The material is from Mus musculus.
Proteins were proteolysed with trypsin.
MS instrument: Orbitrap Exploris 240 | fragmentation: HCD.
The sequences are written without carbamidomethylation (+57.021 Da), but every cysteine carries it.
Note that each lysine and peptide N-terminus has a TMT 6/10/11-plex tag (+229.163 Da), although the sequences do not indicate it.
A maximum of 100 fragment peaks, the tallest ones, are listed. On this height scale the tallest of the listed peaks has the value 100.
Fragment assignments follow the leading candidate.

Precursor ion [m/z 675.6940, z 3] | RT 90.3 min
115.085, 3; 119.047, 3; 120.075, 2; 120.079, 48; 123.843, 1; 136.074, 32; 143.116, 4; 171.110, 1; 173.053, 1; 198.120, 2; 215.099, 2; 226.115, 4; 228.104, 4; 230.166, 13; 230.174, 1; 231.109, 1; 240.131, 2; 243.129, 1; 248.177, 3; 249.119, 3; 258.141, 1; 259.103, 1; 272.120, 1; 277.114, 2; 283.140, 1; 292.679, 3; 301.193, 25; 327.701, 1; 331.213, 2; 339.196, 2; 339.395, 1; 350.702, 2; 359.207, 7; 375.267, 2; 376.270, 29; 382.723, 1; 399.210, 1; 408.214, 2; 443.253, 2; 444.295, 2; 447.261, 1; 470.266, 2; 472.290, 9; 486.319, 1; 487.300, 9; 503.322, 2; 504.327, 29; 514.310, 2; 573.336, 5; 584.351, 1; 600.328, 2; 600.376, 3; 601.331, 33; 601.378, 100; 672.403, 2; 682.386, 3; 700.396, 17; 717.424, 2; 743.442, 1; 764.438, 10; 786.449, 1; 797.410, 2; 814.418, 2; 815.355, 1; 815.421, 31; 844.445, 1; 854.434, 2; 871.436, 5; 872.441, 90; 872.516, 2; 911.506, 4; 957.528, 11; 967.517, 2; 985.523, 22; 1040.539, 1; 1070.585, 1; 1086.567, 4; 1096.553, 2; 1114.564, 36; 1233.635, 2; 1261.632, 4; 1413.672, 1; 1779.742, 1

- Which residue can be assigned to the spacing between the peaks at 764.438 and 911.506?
  Taking the difference yields 147.068, in agreement with phenylalanine (F), residue mass 147.068.

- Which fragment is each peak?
  376.270 [y1]; 504.327 [y2]; 601.378 [y3]; 301.193 [y3^2]; 764.438 [y4]; 382.723 [y4^2]; 911.506 [y5]; 1040.539 [y6]; 359.207 [b1]; 472.290 [b2]; 601.331 [b3]; 700.396 [b4]; 815.421 [b5]; 872.441 [b6]; 985.523 [b7]; 1114.564 [b8]; 1261.632 [b9]; 486.319 [y2-H2O]; 487.300 [y2-NH3]; 584.351 [y3-NH3]; 292.679 [y3-NH3^2]; 682.386 [b4-H2O]; 797.410 [b5-H2O]; 854.434 [b6-H2O]; 967.517 [b7-H2O]; 1096.553 [b8-H2O]; 331.213 [a1]; 444.295 [a2]; 573.336 [a3]; 672.403 [a4]; 844.445 [a6]; 957.528 [a7]; 1086.567 [a8]; 1233.635 [a9]; 143.116 [int GI-CO]; 171.110 [int GI]; 173.053 [int N(deam)G]; 198.120 [int PQ-CO]; 215.099 [int VN(deam)]; 226.115 [int PQ]; 243.129 [int LE]; 249.119 [int EF-CO]; 259.103 [int EF-H2O]; 272.120 [int VN(deam)G]; 277.114 [int EF]; 120.079 [immonium F]; 136.074 [immonium Y]; 230.166 [tag ion]

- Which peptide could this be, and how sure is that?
  ELEVN(deam)GIEFYPQK (almost certain)

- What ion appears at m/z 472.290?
  The peak at m/z 472.290 is b2: the first 2 residues (EL), charge 1+.

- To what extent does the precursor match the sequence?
  Theoretical m/z = 675.7030, thus error = -13.3 ppm.

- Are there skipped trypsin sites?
  Missed cleavages: none.